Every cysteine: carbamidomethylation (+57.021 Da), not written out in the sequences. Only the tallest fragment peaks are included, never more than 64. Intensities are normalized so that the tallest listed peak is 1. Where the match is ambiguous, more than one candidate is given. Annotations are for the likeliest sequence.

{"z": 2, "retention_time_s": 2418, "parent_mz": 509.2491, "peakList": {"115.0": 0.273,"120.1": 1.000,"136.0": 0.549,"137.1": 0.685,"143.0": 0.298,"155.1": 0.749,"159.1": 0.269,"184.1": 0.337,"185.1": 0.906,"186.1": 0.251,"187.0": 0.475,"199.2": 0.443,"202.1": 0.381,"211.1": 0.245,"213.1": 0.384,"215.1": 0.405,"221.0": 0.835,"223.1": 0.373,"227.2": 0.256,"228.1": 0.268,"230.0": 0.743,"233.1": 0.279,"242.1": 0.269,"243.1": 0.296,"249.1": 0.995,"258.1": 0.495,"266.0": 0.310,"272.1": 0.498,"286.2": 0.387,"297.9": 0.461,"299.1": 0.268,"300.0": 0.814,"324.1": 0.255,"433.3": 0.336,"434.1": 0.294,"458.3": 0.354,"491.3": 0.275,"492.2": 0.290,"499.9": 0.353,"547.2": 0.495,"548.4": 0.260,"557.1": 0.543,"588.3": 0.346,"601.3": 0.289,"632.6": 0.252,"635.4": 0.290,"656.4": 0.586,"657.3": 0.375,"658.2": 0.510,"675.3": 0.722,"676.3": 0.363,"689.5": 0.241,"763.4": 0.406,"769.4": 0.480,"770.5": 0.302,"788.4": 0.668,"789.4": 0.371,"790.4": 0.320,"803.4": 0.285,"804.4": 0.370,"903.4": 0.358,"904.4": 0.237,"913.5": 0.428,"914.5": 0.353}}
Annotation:
155.1  y1
286.2  y2
433.3  y3
547.2  y4
675.3  y5
788.4  y6
903.4  y7
230.0  b2
137.1  y1-18
202.1  a2
120.1  immonium F
676.3  y5+i
789.4  y6+i
904.4  y7+i
Candidate peptides:
* NDLQNFMK[+8.0142] 0.99
Mods: a heavy SILAC label on K8
Error: -0.4 ppm
Share of listed intensity explained: 28%
Backbone bonds with an ion: 7 of 7
Taxon: Saccharomyces cerevisiae

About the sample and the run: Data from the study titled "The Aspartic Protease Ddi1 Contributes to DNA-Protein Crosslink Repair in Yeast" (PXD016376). Source species: Saccharomyces cerevisiae. Conditions of this sample: material: chromatin fraction. Digestion: trypsin. Note that the data were acquired on Orbitrap Fusion with HCD fragmentation. Expect fragment mass errors of up to 0.5 m/z.